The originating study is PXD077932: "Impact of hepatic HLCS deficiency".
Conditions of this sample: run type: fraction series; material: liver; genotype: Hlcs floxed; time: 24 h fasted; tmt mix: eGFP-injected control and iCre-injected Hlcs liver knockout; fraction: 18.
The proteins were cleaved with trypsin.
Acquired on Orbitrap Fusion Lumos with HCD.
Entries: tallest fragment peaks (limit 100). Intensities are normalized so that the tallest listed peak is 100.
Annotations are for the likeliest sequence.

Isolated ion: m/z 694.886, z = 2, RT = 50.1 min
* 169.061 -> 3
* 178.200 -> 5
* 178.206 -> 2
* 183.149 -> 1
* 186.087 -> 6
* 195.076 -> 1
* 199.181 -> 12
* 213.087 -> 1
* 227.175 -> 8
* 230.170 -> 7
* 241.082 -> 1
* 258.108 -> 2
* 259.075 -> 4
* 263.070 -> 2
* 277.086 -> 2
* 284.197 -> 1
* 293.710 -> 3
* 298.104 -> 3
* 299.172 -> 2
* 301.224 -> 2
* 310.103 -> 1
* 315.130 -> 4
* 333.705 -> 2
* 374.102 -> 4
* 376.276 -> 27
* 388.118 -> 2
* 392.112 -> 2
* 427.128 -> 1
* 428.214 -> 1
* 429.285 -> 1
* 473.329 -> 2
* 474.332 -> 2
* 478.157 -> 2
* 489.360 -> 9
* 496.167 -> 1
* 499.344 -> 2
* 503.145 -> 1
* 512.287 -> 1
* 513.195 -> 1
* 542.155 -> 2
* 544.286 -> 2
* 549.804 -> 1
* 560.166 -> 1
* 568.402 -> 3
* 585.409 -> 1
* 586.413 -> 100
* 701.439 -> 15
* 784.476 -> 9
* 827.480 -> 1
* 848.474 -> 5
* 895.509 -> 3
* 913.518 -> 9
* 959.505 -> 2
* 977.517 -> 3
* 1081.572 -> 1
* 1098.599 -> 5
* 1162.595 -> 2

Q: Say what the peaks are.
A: 376.276 = y_1 +K[TMT6plex], 489.360 = y_2 +L, 586.413 = y_3 +P, 701.439 = y_4 +D, 848.474 = y_5 +M[Oxidation], 977.517 = y_6 +E, 1162.595 = y_8 +GQ, 227.175 = b_2 +LL, 284.197 = b_3 +G, 568.402 = y_3-18, 784.476 = y_5-64, 913.518 = y_6-64, 959.505 = y_6-18, 544.286 = y_7-18(2+), 1098.599 = y_8-64, 199.181 = a_2, 186.087 = internal GQ, 213.087 = internal DP, 258.108 = internal QE, 259.075 = internal EM[Oxidation]-18, 263.070 = internal M[Oxidation]D, 277.086 = internal EM[Oxidation], 299.172 = internal LGQ, 315.130 = internal GQE, 374.102 = internal EM[Oxidation]D-18, 392.112 = internal EM[Oxidation]D, 428.214 = internal LGQE, 230.170 = whole tag

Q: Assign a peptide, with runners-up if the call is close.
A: {"LLGQEM[Oxidation]DPLK[TMT6plex]": 0.99}

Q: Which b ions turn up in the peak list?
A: b2 and b3.

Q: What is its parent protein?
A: Kynurenine--oxoglutarate transaminase 1 (Kyat1, Q8BTY1), residues 83 to 92.

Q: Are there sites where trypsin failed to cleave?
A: None present.